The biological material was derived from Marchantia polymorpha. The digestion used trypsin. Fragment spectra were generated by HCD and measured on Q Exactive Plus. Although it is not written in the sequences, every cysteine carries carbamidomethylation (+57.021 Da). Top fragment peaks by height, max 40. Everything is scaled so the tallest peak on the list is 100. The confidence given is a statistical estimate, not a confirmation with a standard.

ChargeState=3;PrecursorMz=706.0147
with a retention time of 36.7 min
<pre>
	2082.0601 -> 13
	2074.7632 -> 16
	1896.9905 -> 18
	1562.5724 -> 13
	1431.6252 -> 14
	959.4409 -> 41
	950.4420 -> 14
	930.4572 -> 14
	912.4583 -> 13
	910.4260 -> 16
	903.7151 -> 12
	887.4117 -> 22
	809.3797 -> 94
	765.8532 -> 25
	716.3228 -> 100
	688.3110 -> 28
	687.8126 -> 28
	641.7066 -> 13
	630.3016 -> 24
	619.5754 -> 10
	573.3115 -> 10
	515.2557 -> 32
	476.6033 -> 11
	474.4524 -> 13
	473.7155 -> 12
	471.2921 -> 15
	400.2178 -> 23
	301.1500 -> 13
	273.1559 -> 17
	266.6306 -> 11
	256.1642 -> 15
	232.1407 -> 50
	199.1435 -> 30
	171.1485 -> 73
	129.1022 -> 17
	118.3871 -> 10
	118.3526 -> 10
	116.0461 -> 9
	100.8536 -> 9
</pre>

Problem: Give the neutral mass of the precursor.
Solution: 2115.022 Da, obtained as 3 × (m/z − 1.00728).

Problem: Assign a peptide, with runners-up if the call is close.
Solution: VVGSGVSVGN[Deamidated]GGGSAGTKEPADGR 98%

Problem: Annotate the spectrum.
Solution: 232.1407 is y2 +GR, 515.2557 is y5 +PAD, 930.4572 is y9, 630.3016 is y14²⁺, 687.8126 is y15²⁺ +N[Deamidated], 1431.6252 is y16 +G, 716.3228 is y16²⁺, 765.8532 is y17²⁺ +V, 809.3797 is y18²⁺ +S, 887.4117 is y20²⁺ +GV, 959.4409 is y22²⁺ +GS, 199.1435 is b2 +VV, 256.1642 is b3 +G, 400.2178 is b5 +SG, 912.4583 is y9-H2O, 950.4420 is y22-H2O²⁺, 171.1485 is a2, 301.1500 is internal VGSG, 688.3110 is y15²⁺ isotope

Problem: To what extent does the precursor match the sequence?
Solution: +1.4 ppm, based on a calculated m/z of 706.0137.